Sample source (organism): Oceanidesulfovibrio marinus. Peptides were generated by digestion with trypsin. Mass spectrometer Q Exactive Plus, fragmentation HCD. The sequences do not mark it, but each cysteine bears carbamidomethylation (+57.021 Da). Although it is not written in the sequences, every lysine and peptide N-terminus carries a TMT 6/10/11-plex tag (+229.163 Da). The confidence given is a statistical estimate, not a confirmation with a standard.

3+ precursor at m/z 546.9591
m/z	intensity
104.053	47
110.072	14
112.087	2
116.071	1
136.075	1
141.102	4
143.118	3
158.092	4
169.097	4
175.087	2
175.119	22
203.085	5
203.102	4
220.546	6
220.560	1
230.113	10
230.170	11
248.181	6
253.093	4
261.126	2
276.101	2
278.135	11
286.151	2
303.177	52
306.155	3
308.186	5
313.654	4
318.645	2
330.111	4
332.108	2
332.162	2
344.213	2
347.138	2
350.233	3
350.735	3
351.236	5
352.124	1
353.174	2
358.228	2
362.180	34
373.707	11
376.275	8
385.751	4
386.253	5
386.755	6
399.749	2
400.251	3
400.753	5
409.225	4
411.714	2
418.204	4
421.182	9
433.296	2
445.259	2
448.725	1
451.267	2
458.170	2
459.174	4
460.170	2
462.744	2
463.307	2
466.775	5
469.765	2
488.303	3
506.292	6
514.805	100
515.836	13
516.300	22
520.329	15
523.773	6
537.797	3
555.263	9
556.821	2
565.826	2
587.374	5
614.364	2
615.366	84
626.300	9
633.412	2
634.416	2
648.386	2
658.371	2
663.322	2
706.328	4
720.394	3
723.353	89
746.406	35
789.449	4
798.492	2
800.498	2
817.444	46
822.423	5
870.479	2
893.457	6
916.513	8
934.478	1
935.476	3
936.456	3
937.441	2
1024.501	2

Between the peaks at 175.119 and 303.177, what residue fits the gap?
gap=128.058; residue=glutamine (Q); residue mass=128.059

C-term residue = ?
R, that is, arginine.

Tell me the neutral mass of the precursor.
Result 1637.855 Da; calc: (m/z − 1.00728) × 3.

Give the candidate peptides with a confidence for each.
GTGAVMAVPAHDQR - high

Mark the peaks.
723.353  y_6
615.366  b_5
303.177  y_2
104.053  immonium M
817.444  b_7
746.406  b_6
362.180  y_6++
516.300  b_4
175.119  y_1
110.072  immonium H
278.135  y_4++
230.170  tag ion
230.113  internal-TGA
421.182  internal-PAHD
555.263  y_4
626.300  y_5
916.513  b_8
893.457  y_8
822.423  y_7
203.085  internal-MA
587.374  a_5
313.654  y_5++
253.093  internal-HD
158.092  y_1-NH3
141.102  internal-PA-CO
706.328  y_6-NH3
789.449  a_7
418.204  y_3
169.097  internal-PA
488.303  a_4
306.155  internal-PAH
1024.501  y_9
112.087  immonium R-NH3
411.714  y_7++
445.259  b_3
353.174  y_6-H2O++
286.151  y_2-NH3

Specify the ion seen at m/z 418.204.
Ion: y_3. m/z: 418.204. Corresponds to the last 3 residues (DQR), charge 1+.

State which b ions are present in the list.
b3, b4, b5, b6, b7 and b8.

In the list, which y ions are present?
y1, y2, y3, y4, y5, y6, y7, y8 and y9.